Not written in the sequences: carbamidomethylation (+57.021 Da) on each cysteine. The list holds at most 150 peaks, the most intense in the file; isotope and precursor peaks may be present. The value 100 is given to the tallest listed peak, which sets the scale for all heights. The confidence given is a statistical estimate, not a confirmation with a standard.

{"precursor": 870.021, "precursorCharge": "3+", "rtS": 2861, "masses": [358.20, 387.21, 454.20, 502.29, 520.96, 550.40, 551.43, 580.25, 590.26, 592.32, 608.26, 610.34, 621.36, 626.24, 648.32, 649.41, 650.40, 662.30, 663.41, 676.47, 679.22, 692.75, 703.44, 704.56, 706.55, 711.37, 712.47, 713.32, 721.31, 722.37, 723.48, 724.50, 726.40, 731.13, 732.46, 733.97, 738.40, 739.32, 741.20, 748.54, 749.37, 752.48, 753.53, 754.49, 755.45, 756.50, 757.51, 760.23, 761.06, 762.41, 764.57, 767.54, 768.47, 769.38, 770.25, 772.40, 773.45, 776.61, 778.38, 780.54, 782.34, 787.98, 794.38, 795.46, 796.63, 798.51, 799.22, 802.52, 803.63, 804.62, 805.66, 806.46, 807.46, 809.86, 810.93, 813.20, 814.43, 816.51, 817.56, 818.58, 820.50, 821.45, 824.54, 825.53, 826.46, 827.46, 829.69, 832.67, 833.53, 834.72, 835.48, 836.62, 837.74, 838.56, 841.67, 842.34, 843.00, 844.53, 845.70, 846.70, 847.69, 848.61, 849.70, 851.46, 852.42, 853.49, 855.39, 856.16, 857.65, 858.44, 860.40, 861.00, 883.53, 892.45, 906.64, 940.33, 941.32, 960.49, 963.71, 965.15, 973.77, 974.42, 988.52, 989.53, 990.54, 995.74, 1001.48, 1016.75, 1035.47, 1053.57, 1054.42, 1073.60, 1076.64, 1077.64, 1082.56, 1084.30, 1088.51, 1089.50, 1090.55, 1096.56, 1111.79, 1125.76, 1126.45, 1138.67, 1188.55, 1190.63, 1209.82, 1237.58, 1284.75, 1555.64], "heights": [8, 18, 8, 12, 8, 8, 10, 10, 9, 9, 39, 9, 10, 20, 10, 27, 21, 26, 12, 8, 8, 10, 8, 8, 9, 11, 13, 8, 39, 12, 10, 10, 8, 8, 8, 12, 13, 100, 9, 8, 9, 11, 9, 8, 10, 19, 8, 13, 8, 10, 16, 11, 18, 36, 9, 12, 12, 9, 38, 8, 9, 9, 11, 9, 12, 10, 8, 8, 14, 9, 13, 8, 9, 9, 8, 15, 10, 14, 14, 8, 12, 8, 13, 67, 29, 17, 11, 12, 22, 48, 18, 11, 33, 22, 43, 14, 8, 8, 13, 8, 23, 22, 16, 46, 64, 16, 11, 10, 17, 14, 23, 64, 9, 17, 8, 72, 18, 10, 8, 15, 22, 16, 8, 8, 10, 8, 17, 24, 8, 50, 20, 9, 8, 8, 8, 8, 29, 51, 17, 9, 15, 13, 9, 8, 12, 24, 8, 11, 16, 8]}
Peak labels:
387.21,y3
502.29,y4
662.30,y5
825.53,y6
940.33,y7
1053.57,y8
988.52,y15++
1082.56,y17++
1190.63,y19++
358.20,b3
1555.64,b13
778.38,b13++
834.72,b14++
892.45,b15++
1111.79,b18++
769.38,b13-H2O++
663.41,y5 M+1
826.46,y6 M+1
941.32,y7 M+1
1054.42,y8 M+1
Best candidate: DLESMGYHFCDSLLDYCDPDR
Certainty: 0.99
Elemental formula: C110H158N28O40S3
Share of listed intensity explained: 22%
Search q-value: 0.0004
Precursor neutral mass: 2607.041 Da
Order taken from the database: D1-L2, M5-G6, Y7-L13, P19-R21

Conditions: Sample conditions: run type: standard; material: synthetic tryptic peptide pool. Peptides were fragmented with CID and the spectra were recorded on Orbitrap Fusion ETD. Expect fragment mass errors of up to 0.5 m/z. Origin: chemical peptide synthesis.